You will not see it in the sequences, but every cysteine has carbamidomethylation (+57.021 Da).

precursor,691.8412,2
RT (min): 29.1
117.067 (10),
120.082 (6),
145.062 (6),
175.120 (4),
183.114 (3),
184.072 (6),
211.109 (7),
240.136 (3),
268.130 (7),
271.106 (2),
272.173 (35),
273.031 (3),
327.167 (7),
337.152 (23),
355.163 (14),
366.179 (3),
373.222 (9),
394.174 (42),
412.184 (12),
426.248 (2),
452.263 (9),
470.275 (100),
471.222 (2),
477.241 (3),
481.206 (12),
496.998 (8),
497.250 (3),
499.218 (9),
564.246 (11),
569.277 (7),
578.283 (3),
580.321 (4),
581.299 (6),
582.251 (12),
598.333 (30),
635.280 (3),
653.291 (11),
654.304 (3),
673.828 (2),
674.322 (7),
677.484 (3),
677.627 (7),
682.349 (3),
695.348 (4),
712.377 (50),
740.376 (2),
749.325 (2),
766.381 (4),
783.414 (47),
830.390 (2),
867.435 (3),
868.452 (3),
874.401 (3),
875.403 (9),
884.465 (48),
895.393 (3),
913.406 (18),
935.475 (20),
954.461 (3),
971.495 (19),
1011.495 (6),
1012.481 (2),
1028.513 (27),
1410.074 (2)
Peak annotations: y1 +R = 175.12, y2 +P = 272.17, y3 +T = 373.22, y4 +P = 470.28, y5 +Q = 598.33, y6 +N = 712.38, y7 +A = 783.41, y8 +T = 884.47, y9 +S = 971.50, y10 +G = 1028.51, b2 +[-17.0265]-QV = 211.11, b3 +G = 268.13, b4 +S = 355.16, b5 +G = 412.18, b6 +S = 499.22, b10 = 913.41, y4-H2O = 452.26, y5-H2O = 580.32, y6-NH3 = 695.35, y7-NH3 = 766.38, y8-NH3 = 867.44, y9-NH3 = 954.46, y9-H2O 2+ = 477.24, y10-NH3 = 1011.50, b4-H2O = 337.15, b5-H2O = 394.17, b6-H2O = 481.21, b7-H2O = 582.25, b8-H2O = 653.29, b10-H2O = 895.39, a2 = 183.11, a3 = 240.14, a4 = 327.17, a6 = 471.22, GS-CO internal = 117.07, GS internal = 145.06
First choice: [-17.0265]-QVGSGSTANQPTPR
Reliability: confident, 99%
Lower-ranked matches: nothing close
Molecular formula: C56H91N19O22
Explained intensity: 82%
Bond coverage: 12 of 13
Source protein: RCC1 and BTB domain-containing protein 1 (RCBTB1, Q8NDN9)
Position in protein: 159-172
Order taken from the database: Q1-V2

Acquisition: Organism(s): Homo sapiens. The fragments were produced by HCD.